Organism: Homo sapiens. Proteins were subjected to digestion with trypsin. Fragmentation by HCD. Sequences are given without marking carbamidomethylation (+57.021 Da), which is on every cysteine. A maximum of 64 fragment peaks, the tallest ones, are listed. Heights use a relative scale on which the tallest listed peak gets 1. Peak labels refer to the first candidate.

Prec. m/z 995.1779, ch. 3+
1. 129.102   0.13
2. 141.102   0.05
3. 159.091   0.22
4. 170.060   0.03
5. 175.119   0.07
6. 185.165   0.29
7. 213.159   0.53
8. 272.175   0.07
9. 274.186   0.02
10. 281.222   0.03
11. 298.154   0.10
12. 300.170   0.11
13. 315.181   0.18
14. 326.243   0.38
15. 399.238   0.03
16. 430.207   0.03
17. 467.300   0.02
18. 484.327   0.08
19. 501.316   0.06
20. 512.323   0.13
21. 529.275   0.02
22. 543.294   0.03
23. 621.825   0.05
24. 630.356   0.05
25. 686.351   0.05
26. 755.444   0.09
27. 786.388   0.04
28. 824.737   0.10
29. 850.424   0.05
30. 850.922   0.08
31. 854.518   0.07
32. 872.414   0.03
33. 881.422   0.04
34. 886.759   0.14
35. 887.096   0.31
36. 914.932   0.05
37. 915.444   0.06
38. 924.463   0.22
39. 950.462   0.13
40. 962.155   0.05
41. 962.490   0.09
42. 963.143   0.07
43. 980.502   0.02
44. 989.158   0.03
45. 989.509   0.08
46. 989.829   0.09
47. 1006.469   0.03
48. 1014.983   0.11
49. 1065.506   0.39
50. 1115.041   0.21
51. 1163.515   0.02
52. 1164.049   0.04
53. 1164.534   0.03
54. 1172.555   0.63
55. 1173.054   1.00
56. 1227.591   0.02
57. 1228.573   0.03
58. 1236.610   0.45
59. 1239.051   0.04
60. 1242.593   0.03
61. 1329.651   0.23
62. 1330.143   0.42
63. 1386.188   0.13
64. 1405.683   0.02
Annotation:
- 159.091: imm(W)
- 175.119: y1
- 185.165: a2
- 213.159: b2
- 272.175: internal LW-CO
- 274.186: y2
- 300.170: internal LW
- 315.181: internal WK
- 326.243: b3
- 430.207: internal WKD
- 484.327: a4
- 501.316: y4
- 512.323: b4
- 529.275: internal WKDV
- 543.294: internal LWKD
- 621.825: y10++
- 630.356: y5
- 686.351: y11++
- 755.444: b6
- 786.388: y13++
- 850.424: y14++
- 850.922: y14++ M+1
- 854.518: b7
- 886.759: y22+++
- 887.096: y22+++ M+1
- 924.463: y23+++
- 950.462: y16++
- 962.155: y24+++
- 962.490: y24+++ M+1
- 989.509: prec-NH3+++
- 1006.469: y17-NH3++
- 1014.983: y17++
- 1065.506: y18++
- 1115.041: y19++
- 1164.049: y20-NH3++
- 1172.555: y20++
- 1173.054: y20++ M+1
- 1227.591: y21-H2O++
- 1236.610: y21++
- 1329.651: y22++
- 1330.143: y22++ M+1
- 1386.188: y23++
ID: VILWKDVTEAEQAEEQARQEEQVVR 99%
Mods: none | Formula: C128H207N37O45 | Monoisotopic mass: 2982.5047 Da | Precursor mass error: +2.4 ppm | Intensity explained: 88%